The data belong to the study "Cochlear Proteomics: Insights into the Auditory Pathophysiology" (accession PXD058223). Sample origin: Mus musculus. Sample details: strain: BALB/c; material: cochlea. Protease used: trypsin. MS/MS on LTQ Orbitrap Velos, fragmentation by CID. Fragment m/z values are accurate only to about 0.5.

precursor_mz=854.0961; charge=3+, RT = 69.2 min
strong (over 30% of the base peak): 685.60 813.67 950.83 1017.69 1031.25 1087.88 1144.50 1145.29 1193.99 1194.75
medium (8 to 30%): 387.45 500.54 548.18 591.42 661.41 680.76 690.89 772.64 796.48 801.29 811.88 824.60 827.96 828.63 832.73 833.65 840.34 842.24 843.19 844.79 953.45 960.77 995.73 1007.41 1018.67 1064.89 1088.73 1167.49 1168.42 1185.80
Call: (+57.02)-TNC(+57.02)DLYEKLGEYGFQNAILVR
Posterior probability: 65%
Ions assigned:
387.45,y3+
500.54,y4+
661.41,b5+
685.60,y6+
690.89,b11++
772.64,b12++
801.29,b13++
813.67,y7+
824.60,b6+
950.83,y16++
953.45,b7+
960.77,y8+
995.73,b16++
1007.41,y17++
1017.69,y9+
1018.67,y9+ 13C
1031.25,b17++
1064.89,y18++
1087.88,b18++
1144.50,b19++ or y19++
1193.99,b20++